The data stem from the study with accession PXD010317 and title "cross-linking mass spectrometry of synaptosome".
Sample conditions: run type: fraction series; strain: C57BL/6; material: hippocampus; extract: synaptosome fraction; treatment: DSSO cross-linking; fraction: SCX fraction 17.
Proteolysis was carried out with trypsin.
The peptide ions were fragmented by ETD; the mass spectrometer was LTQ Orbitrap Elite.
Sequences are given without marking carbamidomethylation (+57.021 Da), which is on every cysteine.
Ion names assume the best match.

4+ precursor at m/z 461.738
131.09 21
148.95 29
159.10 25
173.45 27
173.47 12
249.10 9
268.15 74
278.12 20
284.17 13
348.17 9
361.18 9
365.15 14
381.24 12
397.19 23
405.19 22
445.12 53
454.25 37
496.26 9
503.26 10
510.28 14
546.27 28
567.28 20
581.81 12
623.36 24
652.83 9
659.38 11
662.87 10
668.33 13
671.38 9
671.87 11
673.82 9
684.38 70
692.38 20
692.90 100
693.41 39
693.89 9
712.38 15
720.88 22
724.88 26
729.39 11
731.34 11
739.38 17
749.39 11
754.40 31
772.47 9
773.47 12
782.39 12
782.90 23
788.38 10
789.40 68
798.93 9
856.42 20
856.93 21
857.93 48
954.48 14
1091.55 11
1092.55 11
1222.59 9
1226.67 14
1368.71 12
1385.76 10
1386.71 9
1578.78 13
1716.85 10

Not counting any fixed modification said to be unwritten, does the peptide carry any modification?
No reportable modification.

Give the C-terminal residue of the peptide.
K (lysine).

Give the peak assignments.
* 284.17 = y2
* 131.09 = z1
* 268.15 = z2
* 397.19 = z3
* 510.28 = z4
* 623.36 = z5
* 754.40 = z6
* 503.26 = z8^2
* 567.28 = z9^2
* 720.88 = z12^2
* 749.39 = z13^2
* 798.93 = z14^2
* 249.10 = c2
* 348.17 = c3
* 405.19 = c4
* 712.38 = c7
* 954.48 = c9
* 1091.55 = c10
* 546.27 = c10^2
* 1222.59 = c11
* 668.33 = c12^2
* 724.88 = c13^2
* 789.40 = c14^2
* 857.93 = c15^2
* 1092.55 = c10 iso1

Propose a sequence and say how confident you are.
1) ACVGLPPQNHMLLEHK, almost certain, 99%